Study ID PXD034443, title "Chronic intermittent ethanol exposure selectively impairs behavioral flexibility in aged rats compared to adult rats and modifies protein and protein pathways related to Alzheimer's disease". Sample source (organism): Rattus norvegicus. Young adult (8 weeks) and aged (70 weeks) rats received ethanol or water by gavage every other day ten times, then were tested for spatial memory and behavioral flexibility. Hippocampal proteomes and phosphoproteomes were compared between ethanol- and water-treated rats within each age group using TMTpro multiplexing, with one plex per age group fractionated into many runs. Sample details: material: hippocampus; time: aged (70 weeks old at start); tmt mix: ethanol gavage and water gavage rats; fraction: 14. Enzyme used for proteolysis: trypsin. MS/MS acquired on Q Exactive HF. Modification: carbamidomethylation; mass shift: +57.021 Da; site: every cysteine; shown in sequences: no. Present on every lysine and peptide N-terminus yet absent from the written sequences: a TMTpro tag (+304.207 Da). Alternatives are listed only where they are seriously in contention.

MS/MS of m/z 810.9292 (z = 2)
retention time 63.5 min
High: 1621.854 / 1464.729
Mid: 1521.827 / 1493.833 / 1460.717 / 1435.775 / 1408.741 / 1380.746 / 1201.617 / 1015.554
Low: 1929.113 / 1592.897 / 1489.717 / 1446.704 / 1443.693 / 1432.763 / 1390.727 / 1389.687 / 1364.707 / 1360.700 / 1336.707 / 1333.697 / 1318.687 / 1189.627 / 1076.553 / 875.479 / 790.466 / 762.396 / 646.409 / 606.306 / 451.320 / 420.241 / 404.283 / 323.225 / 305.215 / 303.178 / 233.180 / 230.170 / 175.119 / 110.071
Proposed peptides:
1) DADGVLNSLEQR | confident, 99%
Modified residues: only the fixed ones
Elemental formula: C61[13C]7H114N18[15N]2O25
Explained intensity: 20%
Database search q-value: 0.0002
Stretches of unproven order: A2-D3, G4-V5, N7-S8, L9-E10
Fragment ions:
175.119	y1
303.178	y2
305.215	cleaved tag
420.241	b1
606.306	b3
762.396	b5
875.479	b6
1015.554	y9
1076.553	b8
1201.617	y11
1318.687	b10